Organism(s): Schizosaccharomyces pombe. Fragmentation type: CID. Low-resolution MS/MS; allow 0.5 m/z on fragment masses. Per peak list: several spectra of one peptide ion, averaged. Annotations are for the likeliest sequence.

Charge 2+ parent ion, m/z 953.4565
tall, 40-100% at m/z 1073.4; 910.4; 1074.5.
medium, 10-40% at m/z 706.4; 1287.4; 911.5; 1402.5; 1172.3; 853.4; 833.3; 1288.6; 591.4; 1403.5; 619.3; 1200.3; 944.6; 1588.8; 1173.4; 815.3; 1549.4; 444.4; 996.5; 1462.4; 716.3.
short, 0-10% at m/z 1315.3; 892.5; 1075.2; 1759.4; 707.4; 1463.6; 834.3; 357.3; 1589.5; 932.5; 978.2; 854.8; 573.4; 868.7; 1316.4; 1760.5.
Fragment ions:
- 357.3: y3
- 444.4: y4
- 591.4: y5
- 706.4: y6
- 853.4: y7
- 910.4: y8
- 1073.4: y9
- 1172.3: y10
- 1287.4: y11
- 1402.5: y12
- 1588.8: y13
- 868.7: y14²⁺
- 619.3: b5
- 833.3: b7
- 996.5: b8
- 1200.3: b10
- 1315.3: b11
- 1462.4: b12
- 1549.4: b13
- 573.4: y5-H2O
- 892.5: y8-H2O
- 716.3: b6-H2O
- 815.3: b7-H2O
- 978.2: b8-H2O
- 944.6: precursor-H2O²⁺
- 707.4: y6+i
- 834.3: b7+i
- 911.5: y8+i
- 1074.5: y9+i
- 1173.4: y10+i
- 1288.6: y11+i
- 1316.4: b11+i
- 1403.5: y12+i
- 1463.6: b12+i
Best candidate: IGFWDDVYGFDFSPIK (99%)
Mods: none
Calculated monoisotopic mass: 1904.8985 Da
Explained intensity: 94%
Cleavages seen: 12 of 15
Taxon: Schizosaccharomyces pombe
Residues whose order the peaks leave open: I1-G2, P14-K16